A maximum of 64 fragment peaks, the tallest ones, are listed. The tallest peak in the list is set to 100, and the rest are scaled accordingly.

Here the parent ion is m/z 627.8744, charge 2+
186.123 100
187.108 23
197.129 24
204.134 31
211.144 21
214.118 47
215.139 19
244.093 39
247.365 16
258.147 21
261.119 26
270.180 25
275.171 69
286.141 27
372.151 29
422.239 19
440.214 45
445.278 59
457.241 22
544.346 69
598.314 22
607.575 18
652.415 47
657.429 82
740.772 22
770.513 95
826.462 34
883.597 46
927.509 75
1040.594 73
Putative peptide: AGDQLLIVGIAGK (0.99)
Elemental formula: C56H99N15O17
Intensity explained: 57%
From protein: ABC transporter permease (CT1103, Q8KDE9)
Assigned peaks: [(186.123, "y2-18"), (187.108, "y2-17"), (204.134, "y2"), (244.093, "b3"), (258.147, "y3-17"), (270.180, "internal IVG"), (275.171, "y3"), (372.151, "b4"), (445.278, "y5"), (544.346, "y6"), (598.314, "b6"), (657.429, "y7"), (770.513, "y8"), (883.597, "y9")]

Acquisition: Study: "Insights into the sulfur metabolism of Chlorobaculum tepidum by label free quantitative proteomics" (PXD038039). The sample material stems from Chlorobaculum tepidum TLS. Experimental condition: material: extracellular sulfur globules; time: 20 hours post incubation. The protease here was trypsin. Method used for fragmentation: HCD.